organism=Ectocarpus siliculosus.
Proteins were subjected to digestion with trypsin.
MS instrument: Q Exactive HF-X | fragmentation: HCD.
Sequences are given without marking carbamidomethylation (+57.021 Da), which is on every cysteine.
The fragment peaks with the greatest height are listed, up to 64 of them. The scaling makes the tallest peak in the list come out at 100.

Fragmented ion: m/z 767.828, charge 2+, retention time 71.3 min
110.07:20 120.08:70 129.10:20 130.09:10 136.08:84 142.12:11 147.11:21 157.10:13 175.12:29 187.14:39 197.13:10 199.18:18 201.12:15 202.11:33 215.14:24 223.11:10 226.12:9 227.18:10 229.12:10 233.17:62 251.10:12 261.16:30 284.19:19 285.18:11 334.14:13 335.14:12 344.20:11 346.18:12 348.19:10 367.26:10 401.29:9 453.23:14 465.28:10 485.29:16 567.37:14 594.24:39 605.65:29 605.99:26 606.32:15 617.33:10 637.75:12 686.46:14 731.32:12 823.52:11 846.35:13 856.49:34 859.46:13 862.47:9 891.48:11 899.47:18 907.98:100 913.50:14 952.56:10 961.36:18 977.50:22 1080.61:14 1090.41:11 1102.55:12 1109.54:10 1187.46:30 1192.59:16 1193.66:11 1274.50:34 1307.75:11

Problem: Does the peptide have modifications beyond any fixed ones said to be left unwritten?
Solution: No modification to report.

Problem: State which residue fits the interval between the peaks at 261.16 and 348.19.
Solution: The gap is 87.03, which matches serine (S), residue mass 87.03.

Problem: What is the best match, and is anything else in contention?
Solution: FISPEDDYDFMR (0.99)

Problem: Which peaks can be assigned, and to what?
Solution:
mz,ion
175.12,y1
453.23,y3
731.32,y5
846.35,y6
961.36,y7
1090.41,y8
1187.46,y9
594.24,y9²⁺
1274.50,y10
637.75,y10²⁺
261.16,b2
348.19,b3
233.17,a2
120.08,imm(F)
136.08,imm(Y)

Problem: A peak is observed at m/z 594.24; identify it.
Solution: Ion y9²⁺ is the peak at m/z 594.24: the last 9 residues (PEDDYDFMR), charge 2+.

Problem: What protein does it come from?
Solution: Peroxisomal membrane protein-related (Esi_0165_0039, D8LGB2), residues 38 to 49.